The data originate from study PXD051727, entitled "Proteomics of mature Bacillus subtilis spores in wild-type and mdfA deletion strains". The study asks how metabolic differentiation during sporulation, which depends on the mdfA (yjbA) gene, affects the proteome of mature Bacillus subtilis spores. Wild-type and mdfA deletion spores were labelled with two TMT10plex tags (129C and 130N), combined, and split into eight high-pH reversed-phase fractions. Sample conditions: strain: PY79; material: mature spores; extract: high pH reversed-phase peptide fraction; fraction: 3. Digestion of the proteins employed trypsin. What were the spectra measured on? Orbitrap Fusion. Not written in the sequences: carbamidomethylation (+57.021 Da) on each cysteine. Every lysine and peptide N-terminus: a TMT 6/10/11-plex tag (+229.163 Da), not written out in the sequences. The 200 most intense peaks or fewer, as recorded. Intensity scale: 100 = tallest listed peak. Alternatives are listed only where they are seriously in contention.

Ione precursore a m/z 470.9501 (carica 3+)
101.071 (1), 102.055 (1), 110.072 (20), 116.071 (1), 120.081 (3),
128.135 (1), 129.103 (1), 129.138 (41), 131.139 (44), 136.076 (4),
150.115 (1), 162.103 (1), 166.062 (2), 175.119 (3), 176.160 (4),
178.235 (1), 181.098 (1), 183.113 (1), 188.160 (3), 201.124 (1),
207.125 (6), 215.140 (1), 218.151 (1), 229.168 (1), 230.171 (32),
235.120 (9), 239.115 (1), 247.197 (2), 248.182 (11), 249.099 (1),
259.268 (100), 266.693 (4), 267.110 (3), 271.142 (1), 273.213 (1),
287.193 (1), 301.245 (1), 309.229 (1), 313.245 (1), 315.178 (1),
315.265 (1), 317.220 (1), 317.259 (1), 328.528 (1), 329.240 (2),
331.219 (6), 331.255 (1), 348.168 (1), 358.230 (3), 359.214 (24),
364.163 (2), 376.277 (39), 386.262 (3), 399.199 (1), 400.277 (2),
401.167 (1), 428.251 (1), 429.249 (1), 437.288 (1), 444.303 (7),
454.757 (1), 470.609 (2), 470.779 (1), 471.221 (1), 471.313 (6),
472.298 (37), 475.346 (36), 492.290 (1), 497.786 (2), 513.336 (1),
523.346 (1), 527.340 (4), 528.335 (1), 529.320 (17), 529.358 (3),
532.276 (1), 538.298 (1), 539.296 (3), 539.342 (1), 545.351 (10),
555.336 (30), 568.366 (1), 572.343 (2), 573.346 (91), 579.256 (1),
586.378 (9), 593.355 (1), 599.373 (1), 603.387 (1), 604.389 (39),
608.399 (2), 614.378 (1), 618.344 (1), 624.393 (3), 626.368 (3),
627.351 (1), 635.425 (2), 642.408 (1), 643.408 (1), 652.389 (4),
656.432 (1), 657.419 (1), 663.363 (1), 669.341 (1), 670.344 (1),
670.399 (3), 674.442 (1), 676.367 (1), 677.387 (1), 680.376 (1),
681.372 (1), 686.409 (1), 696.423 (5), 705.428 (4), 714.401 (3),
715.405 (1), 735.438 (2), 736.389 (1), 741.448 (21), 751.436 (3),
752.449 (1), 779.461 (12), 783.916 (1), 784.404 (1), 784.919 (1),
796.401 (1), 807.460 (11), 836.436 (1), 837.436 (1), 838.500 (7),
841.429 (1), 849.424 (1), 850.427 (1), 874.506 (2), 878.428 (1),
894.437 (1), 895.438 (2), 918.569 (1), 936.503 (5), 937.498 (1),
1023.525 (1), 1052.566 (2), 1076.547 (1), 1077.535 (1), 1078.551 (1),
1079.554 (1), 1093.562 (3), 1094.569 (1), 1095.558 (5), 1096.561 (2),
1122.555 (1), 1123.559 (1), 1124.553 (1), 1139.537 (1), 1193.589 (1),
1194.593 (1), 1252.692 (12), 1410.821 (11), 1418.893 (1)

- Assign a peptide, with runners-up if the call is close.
  - ELTPHEVK (confidence 0.99)

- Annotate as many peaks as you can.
  imm E	102.055
imm H	110.072
tag reporter	128.135
tag reporter	129.138
tag reporter	131.139
internal PH-CO	207.125
internal LT	215.140
tag ion	230.171
internal PH	235.120
internal HE-CO	239.115
internal HE-H2O	249.099
internal HE	267.110
a1	331.219
b1	359.214
internal PHE	364.163
y1	376.277
a2	444.303
y2	475.346
a3	545.351
b3-H2O	555.336
b3	573.346
y3-H2O	586.378
y3	604.389
a4	642.408
a4 isotope	643.408
b4-H2O	652.389
b4	670.399
y4	741.448
a5	779.461
b5	807.460
y5	838.500
b6	936.503
b6 isotope	937.498

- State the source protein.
  Ribosomal large subunit pseudouridine synthase B (rluB, P35159), residues 224 to 231.

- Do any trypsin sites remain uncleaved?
  There are none.

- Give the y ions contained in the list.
  y1, y2, y3, y4 and y5.

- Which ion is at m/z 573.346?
  m/z 573.346 is b3: the first 3 residues (ELT), charge 1+.